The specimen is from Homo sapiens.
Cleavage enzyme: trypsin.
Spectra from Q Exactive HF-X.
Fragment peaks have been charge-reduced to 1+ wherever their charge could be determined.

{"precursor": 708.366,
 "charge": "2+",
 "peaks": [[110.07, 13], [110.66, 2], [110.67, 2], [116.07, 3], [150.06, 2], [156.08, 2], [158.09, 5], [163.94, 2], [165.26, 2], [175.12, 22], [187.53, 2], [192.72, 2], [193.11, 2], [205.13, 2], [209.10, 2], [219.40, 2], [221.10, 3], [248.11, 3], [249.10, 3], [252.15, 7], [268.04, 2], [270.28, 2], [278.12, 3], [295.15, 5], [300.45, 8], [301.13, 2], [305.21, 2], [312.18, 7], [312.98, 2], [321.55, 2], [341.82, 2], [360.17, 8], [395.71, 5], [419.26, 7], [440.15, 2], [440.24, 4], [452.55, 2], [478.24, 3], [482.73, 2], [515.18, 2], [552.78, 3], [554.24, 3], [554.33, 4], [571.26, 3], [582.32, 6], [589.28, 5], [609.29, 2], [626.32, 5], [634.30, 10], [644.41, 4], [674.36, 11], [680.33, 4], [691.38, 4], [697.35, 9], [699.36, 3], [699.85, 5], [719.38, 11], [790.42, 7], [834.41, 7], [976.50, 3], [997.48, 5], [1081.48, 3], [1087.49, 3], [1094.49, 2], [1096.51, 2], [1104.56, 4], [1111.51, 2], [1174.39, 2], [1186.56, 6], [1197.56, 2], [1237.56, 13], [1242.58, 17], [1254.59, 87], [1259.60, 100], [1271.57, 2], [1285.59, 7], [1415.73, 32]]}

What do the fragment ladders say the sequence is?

The uncharged mass of the precursor at m/z 708.366 (2+) is 1414.717 Da.

Take water plus a proton (19.018) as the start and read the y series from the C-terminus:
y1 175.12: +156.10 = R
y2 312.18: +137.06 = H
y3 440.24: +128.06 = Q
y4 626.32: +186.08 = W
y5 697.35: +71.03 = A
y6 834.41: +137.06 = H
y7 997.48: +163.07 = Y
MH+ - last y ion: 418.24 = N with the terminal +304.21

b series, N-terminal residue first, counted from a proton (1.007):
b1 419.26: +418.25 = N with the terminal +304.21
b2 582.32: +163.06 = Y
b3 719.38: +137.06 = H
b4 790.42: +71.04 = A
b5 976.50: +186.08 = W
b6 1104.56: +128.06 = Q
Delta (MH+ - H2O - last b): 293.15 = tentatively H + R, order unknown

The assignment is (tmtpro)-NYHAWQHR, and calculation gives its mass as 1414.718 Da.

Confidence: firm
Fragment annotation: 110.07 = imm H, 158.09 = y1-NH3, 175.12 = y1, 295.15 = y2-NH3, 305.21 = whole tag, 312.18 = y2, 395.71 = b4++, 419.26 = b1, 440.24 = y3, 552.78 = b6++, 554.33 = a2, 582.32 = b2, 609.29 = y4-NH3, 626.32 = y4, 680.33 = y5-NH3, 691.38 = a3, 697.35 = y5, 699.36 = prec-H2O++, 699.85 = prec-NH3++, 719.38 = b3, 790.42 = b4, 834.41 = y6, 976.50 = b5, 997.48 = y7, 1104.56 = b6, 1415.73 = prec